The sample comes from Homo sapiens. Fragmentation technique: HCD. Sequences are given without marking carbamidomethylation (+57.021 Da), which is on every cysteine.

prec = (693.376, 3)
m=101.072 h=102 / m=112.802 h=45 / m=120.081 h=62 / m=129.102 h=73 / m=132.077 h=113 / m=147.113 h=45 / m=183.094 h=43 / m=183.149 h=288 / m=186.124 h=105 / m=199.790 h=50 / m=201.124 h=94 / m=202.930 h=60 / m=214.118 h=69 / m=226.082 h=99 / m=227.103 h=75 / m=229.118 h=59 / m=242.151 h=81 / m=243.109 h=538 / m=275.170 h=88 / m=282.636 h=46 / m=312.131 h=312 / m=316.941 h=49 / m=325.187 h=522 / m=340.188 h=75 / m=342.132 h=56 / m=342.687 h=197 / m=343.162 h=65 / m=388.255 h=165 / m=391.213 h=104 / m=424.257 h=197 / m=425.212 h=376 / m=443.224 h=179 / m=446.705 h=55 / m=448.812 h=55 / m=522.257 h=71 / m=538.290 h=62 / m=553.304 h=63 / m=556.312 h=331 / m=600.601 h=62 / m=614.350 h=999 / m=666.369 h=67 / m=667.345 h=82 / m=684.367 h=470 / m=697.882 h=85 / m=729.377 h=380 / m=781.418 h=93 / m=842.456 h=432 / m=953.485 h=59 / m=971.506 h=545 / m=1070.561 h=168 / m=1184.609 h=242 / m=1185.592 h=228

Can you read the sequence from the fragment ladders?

Precursor m/z = 693.376, charge = 3+, neutral mass = 2077.106 Da.

y ions read from the C-terminal end; the starting point is water plus a proton (19.018):
y1 147.113: +128.095 = K
y2 275.170: +128.057 = Q
y3 388.255: +113.085 = L/I
y5 614.350: +226.095 = a mass that would fit E + P
y6 729.377: +115.027 = D
y7 842.456: +113.079 = L/I
y8 971.506: +129.050 = E
y9 1070.561: +99.055 = V
y10 1184.609: +114.048 = N
From the final y ion to the whole peptide (MH+): 893.50 = a gap, left open

b ions in order from the N-terminus, measured from a proton (1.007):
b2 243.109: +242.102 = a mass that would fit N + Q
b4 443.224: +200.115 = a mass that would fit L/I + S, or T + V
b5 556.312: +113.088 = L/I
b6 684.367: +128.055 = Q
b7 781.418: +97.051 = P

Between the cleavages of b 781.418 and y 1184.609, by the precursor mass: 113.09 = L/I

Sequence with mass gaps: [242.102][200.115]LQPLNVELD[226.095]LQK. Each L may be isoleucine.

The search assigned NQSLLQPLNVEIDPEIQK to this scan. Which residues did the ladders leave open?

242.102 Da is NQ, whose residues add up to 242.102.
200.115 Da is SL, whose residues add up to 200.116.
226.095 Da is PE, whose residues add up to 226.095.
Whole peptide: calculated 2077.106 Da, measured 2077.106.

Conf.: 0.99
Fragment annotation:
614.35  y5
971.51  y8
243.11  b2
325.19  int. PLN
684.37  b6
842.46  y7
729.38  y6
425.21  b4-H2O
556.31  b5
312.13  b3-H2O
1184.61  y10
424.26  int. PLNV
443.22  b4
1070.56  y9
388.26  y3
186.12  int. NV-CO
101.07  imm Q
226.08  b2-NH3
201.12  int. SL
781.42  b7
275.17  y2
697.88  y12++
667.35  b6-NH3
242.15  int. LQ
340.19  int. PEI
227.10  int. PE
129.10  y1-H2O
214.12  int. NV
343.16  int. NVE
229.12  int. VE
953.49  y8-H2O
342.13  int. DPE
147.11  y1